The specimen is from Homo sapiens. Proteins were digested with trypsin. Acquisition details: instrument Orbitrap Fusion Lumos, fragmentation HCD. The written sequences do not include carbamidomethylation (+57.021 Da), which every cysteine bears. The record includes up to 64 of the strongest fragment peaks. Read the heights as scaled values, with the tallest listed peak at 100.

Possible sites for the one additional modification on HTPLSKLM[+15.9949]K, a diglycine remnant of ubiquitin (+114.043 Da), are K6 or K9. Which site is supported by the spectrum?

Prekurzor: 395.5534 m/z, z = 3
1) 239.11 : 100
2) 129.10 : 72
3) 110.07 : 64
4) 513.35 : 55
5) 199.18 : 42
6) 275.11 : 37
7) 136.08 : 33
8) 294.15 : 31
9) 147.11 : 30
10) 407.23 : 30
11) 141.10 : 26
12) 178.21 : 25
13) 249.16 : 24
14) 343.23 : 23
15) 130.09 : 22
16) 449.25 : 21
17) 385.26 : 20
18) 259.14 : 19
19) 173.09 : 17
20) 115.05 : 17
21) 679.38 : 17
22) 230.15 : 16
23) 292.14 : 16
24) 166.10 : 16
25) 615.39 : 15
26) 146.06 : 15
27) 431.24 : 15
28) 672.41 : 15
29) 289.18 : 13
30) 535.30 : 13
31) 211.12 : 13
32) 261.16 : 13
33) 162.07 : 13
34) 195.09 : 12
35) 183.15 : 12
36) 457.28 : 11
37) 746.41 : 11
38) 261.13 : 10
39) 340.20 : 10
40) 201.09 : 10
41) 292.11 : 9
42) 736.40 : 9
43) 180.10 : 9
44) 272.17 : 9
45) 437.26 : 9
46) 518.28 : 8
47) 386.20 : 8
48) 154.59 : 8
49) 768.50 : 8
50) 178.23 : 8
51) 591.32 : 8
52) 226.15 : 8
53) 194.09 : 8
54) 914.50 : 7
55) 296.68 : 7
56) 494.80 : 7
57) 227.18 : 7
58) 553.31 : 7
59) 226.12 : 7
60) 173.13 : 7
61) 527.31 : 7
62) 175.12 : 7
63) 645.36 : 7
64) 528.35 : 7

A modification at K6 accounts for y1 at 147.11, y2 at 294.15 and y3 at 407.23, whereas one at K9 does not. With the modification at K6, the peptide reads HTPLSK[+114.0429]LM[+15.9949]K.

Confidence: secure
Fragment assignments:
H immonium	110.07
y1-H2O	129.10
y1-NH3	130.09
y1	147.11
a2	211.12
y2-CH4SO	230.15
b2	239.11
y2	294.15
y3-CH4SO	343.23
y3	407.23
b4-H2O	431.24
b4	449.25
b5-H2O	518.28
y5-CH4SO	672.41
y5	736.40